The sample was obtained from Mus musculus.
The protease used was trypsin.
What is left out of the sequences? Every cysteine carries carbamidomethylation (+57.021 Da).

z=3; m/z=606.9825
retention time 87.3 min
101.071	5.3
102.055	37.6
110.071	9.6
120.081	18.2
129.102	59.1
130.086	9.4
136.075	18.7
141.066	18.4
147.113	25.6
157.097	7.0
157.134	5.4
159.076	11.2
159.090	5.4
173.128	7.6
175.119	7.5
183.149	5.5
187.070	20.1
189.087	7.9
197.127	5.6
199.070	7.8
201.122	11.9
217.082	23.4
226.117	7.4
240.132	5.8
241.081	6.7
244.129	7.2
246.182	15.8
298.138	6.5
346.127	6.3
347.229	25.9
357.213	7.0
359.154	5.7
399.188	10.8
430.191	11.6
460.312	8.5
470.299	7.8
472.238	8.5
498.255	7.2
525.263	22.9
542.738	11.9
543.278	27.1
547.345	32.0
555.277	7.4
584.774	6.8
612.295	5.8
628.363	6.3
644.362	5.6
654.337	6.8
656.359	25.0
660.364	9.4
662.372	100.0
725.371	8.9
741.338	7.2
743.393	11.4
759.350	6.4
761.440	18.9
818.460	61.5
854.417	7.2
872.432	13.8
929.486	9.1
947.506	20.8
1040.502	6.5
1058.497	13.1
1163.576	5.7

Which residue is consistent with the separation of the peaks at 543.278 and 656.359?
Taking the difference yields 113.081, in agreement with leucine or isoleucine (L/I), residue mass 113.084.

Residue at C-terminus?
Residue: lysine (K).

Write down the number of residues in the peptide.
Length: 17 residues.

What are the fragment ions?
102.06 = imm. E | 129.10 = y1-H2O | 130.09 = y1-NH3 | 147.11 = y1 | 157.10 = internal-GV | 159.08 = a2 | 173.13 = internal-IS-CO | 187.07 = b2 | 189.09 = internal-SE-CO | 199.07 = internal-SE-H2O | 201.12 = internal-IS | 217.08 = internal-SE | 244.13 = internal-DK | 246.18 = y2 | 346.13 = internal-SEE | 347.23 = y3 | 357.21 = internal-DKL | 359.15 = internal-DDK | 430.19 = b4 | 460.31 = y4 | 470.30 = internal-DKLI | 472.24 = internal-DDKL | 525.26 = b5-H2O | 543.28 = b5 | 547.35 = y5 | 628.36 = a6 | 644.36 = y6-H2O | 656.36 = b6 | 662.37 = y6 | 743.39 = b7 | 761.44 = y7 | 818.46 = y8 | 854.42 = b8-H2O | 872.43 = b8 | 929.49 = y9-H2O | 947.51 = y9 | 1040.50 = b10-H2O | 1058.50 = b10 | 1163.58 = y11

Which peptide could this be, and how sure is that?
ADDKLISEEGVDSLTVK
Match confidence: very high, 99%